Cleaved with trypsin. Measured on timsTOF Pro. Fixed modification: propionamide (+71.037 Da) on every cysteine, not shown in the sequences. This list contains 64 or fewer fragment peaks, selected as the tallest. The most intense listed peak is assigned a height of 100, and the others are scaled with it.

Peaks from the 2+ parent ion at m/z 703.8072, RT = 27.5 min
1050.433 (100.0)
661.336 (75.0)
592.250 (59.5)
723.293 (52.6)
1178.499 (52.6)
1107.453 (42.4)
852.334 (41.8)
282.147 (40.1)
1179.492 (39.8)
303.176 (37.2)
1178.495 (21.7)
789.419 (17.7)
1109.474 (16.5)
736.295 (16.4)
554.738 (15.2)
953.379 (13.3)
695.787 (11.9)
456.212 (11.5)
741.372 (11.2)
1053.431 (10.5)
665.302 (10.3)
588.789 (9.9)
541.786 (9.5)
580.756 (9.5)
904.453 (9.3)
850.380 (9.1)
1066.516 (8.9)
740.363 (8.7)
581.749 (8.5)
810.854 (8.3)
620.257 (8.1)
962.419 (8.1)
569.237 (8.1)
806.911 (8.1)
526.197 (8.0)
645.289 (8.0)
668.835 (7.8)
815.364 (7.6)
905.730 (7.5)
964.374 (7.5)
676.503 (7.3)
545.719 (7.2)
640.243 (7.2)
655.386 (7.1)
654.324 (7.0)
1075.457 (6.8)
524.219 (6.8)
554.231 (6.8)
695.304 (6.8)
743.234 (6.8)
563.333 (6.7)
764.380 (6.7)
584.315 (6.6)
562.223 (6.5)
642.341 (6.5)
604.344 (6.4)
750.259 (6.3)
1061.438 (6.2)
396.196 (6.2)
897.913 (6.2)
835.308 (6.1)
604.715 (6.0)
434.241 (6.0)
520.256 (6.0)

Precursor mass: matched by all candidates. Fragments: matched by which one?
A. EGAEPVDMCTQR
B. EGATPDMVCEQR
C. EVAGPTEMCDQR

It is C, EVAGPTEMCDQR. Matching the b and y ions to the spectrum gives 1 for A, 2 for B and 10 for C.

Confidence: 0.99
Ions assigned:
mz,ion
282.147,b3-H2O+
303.176,y2+
545.719,y9-NH3++
554.231,y9++
592.250,y4+
723.293,y5+
815.364,b8+
835.308,y6-NH3+
852.334,y6+
953.379,y7+
1050.433,y8+
1107.453,y9+
1178.495,y10+